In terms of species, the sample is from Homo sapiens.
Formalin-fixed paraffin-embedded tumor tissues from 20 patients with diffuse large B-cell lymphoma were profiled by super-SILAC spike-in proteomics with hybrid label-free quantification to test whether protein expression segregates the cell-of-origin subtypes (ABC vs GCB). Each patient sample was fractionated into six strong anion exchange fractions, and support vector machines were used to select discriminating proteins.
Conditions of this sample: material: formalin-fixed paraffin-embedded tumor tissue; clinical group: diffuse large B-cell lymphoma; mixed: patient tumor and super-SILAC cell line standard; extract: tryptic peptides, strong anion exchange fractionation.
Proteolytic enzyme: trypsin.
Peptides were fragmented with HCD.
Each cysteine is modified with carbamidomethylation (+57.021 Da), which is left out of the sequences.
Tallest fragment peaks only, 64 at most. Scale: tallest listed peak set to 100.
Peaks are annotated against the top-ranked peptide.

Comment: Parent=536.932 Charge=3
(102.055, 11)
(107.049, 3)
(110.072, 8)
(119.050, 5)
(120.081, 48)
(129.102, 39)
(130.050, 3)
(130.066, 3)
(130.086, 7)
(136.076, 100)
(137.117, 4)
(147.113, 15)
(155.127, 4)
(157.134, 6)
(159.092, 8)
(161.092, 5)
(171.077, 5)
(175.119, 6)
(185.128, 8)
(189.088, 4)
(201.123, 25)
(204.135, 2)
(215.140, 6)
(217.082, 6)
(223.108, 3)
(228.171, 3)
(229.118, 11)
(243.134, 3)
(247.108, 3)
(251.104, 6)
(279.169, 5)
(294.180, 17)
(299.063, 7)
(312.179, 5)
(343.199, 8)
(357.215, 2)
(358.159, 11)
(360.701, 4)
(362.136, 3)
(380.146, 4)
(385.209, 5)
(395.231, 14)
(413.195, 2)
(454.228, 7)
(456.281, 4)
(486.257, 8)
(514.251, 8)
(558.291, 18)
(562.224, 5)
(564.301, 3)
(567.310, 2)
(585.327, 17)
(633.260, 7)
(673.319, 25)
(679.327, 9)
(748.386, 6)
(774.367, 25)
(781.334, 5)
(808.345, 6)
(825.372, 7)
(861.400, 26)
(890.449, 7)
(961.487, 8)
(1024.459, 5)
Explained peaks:
120.081 immonium F
129.102 y1-H2O+
130.086 y1-NH3+
136.076 immonium Y
147.113 y1+
161.092 internal-ST-CO
171.077 internal-ST-H2O
189.088 internal-ST
201.123 internal-DL-CO
215.140 internal-LQ[+0.9840]-CO
217.082 internal-TD
223.108 internal-YS-CO
228.171 b2+
229.118 internal-DL
243.134 internal-LQ[+0.9840]
251.104 internal-YS
294.180 y2+
343.199 b3+
357.215 internal-KDL
358.159 internal-DLQ[+0.9840]
362.136 internal-Q[+0.9840]YS-H2O
380.146 internal-Q[+0.9840]YS
395.231 y3+
456.281 b4+
486.257 internal-KDLQ[+0.9840]
558.291 y4+
567.310 b5-H2O+
585.327 b5+
673.319 y5+
748.386 b6+
774.367 y6+
861.400 y7+
1024.459 y8+
Assignment: VKDLQ[+0.9840]YSTDYTFK [secure, 99%]
Monoisotopic mass: 1607.7719 Da
Protein: Receptor-type tyrosine-protein phosphatase C (PTPRC, P08575)
Order not fixed by the main ion series: V1-K2